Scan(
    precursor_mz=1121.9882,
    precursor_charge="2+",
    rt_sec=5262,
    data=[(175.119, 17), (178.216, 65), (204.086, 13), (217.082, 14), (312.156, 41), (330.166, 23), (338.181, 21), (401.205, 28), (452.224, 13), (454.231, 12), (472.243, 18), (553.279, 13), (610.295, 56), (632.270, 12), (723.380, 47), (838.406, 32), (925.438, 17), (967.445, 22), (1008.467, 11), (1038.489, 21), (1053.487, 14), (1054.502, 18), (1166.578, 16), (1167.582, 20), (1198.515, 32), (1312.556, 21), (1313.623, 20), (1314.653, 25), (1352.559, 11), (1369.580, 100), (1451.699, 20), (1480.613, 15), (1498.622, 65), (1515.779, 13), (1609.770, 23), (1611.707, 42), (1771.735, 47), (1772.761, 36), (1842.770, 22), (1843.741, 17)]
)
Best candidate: DTLAAC[Carbamidomethyl]LEGNC[Carbamidomethyl]AEDLGTNYR
Match probability: 99%
Runners-up: -
PTMs: carbamidomethylation on C6 and carbamidomethylation on C11 | Elemental formula: C90H143N27O36S2 | Error: -0.5 ppm | Explained intensity: 69% | Cleavages seen: 18 of 19 | Stretches of unproven order: D1-T2
Assignments: {"175.119": "y1 +R", "338.181": "y2 +Y", "452.224": "y3 +N", "553.279": "y4 +T", "610.295": "y5 +G", "723.380": "y6 +L", "838.406": "y7 +D", "967.445": "y8 +E", "1038.489": "y9 +A", "1198.515": "y10 +C[Carbamidomethyl]", "1312.556": "y11 +N", "1369.580": "y12 +G", "1498.622": "y13 +E", "1611.707": "y14 +L", "1771.735": "y15 +C[Carbamidomethyl]", "1842.770": "y16 +A", "217.082": "b2 +DT", "330.166": "b3 +L", "401.205": "b4 +A", "472.243": "b5 +A", "632.270": "b6 +C[Carbamidomethyl]", "1352.559": "y12-NH3", "1480.613": "y13-H2O", "312.156": "b3-H2O", "454.231": "b5-H2O"}

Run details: The sample was obtained from Macaca mulatta. Sample details: material: depleted plasma; health: cortical injury of primary motor cortex; time: 14 days after injury (before second infusion). Enzymatic digestion was performed using trypsin. Data were collected with HCD fragmentation on Orbitrap Fusion Lumos.